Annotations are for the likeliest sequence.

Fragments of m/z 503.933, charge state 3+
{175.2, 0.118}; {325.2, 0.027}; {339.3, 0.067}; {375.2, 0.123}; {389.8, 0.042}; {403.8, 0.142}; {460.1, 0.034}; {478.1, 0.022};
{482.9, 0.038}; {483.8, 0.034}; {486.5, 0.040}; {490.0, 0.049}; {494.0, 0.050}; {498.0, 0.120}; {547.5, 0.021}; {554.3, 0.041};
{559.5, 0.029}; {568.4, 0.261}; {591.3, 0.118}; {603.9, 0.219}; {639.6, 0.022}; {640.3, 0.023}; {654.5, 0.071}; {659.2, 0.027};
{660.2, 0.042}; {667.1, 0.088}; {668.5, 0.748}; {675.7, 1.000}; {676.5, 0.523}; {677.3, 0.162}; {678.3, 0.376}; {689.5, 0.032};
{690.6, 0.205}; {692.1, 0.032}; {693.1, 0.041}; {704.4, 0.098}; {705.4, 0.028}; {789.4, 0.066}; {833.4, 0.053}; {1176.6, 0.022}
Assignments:
175.2	y(1)
339.3	b(3)^2
375.2	y(3)
403.8	b(4)^2
460.1	b(5)^2
498.0	p-H2O^3
568.4	b(7)^2
591.3	y(5)
603.9	b(8)^2
668.5	b(9)^2
704.4	y(6)
705.4	y(6) M+1
789.4	b(4)-NH3
833.4	y(7)
Peptide call: [TMTpro]-RSEELSEAER
Certainty: 99%
Modifications: a TMTpro tag on the N-terminus | Calculated mass: 1508.7755 Da | Bonds covered: 6 of 9 | Protein match: Cytoglobin (Cygb, Q9CX80) | Protein positions: 15-24 | Taxon: Mus musculus | Observed mass: 1508.777 Da | Order not fixed by the main ion series: R1-E3, S6-E7

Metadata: Material from Mus musculus was analysed. Proteins were subjected to digestion with trypsin. Instrument: Orbitrap Eclipse, CID. MS2 resolution: low (0.5 m/z tolerance).